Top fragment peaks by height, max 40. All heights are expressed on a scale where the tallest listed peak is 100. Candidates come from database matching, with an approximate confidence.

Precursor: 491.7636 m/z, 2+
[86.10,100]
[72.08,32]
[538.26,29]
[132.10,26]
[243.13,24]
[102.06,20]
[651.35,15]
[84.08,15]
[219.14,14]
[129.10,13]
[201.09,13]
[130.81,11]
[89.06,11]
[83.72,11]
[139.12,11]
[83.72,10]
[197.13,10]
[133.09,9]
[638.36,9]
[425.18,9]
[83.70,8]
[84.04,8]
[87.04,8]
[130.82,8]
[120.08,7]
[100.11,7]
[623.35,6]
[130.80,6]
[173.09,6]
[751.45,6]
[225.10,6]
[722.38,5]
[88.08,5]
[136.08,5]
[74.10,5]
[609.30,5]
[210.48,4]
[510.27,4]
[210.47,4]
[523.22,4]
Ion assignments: 132.10 [y1], 225.10 [b2], 425.18 [b4], 538.26 [b5], 651.35 [b6], 722.38 [b7], 243.13 [y2-H2O], 510.27 [a5], 623.35 [a6], 173.09 [int. AE-CO], 201.09 [int. AE], 84.04 [imm. E-H2O], 86.10 [imm. L/I], 102.06 [imm. E]
Match: HSAEILAEI
Reliability: firm
Modifications: none
Theoretical neutral mass: 981.5131 Da
Cleavages seen: 6 of 8
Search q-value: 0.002
Protein match: Anamorsin (CIAPIN1, Q6FI81)
Taxon: Homo sapiens
Stretches of unproven order: H1-S2, A3-E4

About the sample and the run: The sample material stems from Homo sapiens. Sample conditions: material: leukemic blasts; clinical group: acute myeloid leukemia; extract: MHC class I peptides. Protease treatment was omitted before the peptides were measured. Mass spectrometer: Q Exactive HF.